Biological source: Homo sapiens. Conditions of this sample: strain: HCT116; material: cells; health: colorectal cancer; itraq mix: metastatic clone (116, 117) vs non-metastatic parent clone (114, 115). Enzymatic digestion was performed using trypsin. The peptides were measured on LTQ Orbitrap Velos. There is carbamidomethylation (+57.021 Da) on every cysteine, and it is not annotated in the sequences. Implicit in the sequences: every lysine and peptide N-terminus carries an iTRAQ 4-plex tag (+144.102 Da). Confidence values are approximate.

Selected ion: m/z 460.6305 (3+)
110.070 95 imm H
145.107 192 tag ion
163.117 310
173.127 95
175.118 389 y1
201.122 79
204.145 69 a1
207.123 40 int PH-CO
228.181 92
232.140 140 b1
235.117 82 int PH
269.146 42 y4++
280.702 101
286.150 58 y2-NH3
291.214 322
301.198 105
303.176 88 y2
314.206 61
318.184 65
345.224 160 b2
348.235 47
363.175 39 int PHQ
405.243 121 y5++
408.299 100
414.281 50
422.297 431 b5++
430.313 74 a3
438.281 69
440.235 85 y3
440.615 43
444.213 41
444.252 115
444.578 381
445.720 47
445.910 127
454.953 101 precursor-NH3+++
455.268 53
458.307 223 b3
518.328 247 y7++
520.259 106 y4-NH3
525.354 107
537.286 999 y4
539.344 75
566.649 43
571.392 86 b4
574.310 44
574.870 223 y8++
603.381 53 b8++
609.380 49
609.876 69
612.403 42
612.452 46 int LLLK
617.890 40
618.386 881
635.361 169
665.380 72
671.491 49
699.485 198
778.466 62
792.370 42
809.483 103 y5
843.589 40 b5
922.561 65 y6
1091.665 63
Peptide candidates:
  SLLLKPHQR | very strong, 99%
Precursor mass error: +3.2 ppm | Bond coverage: 8 of 8 | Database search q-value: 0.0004 | Source protein: Serine/threonine-protein kinase PLK1 (PLK1, P53350) | Organism: Homo sapiens | Neutral mass: 1378.870 Da